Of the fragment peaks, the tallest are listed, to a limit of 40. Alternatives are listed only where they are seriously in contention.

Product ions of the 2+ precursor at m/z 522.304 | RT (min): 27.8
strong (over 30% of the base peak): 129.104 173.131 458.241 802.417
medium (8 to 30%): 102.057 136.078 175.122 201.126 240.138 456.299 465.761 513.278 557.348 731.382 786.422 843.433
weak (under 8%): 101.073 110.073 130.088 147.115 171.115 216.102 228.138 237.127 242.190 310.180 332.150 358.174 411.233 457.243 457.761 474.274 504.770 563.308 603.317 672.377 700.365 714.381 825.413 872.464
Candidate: IKAQELADR (99%)
PTMs: none
Formula: C44H78N14O15
Theoretical neutral mass: 1042.5771 Da
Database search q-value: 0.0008
Order not fixed by the main ion series: L6-D8
Interpreted peaks:
* 101.073 = imm. Q
* 102.057 = imm. E
* 175.122 = y1
* 242.190 = b2
* 457.243 = y4-17
* 465.761 = y8(2+)
* 474.274 = y4
* 603.317 = y5
* 731.382 = y6
* 802.417 = y7

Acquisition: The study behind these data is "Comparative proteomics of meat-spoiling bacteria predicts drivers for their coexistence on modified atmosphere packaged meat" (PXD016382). Conditions of this sample: material: bacterial cells; medium: meat simulation medium; time: exponential growth phase. Enzyme used for proteolysis: trypsin. Spectra were acquired by HCD fragmentation; the instrument was Q Exactive HF-X.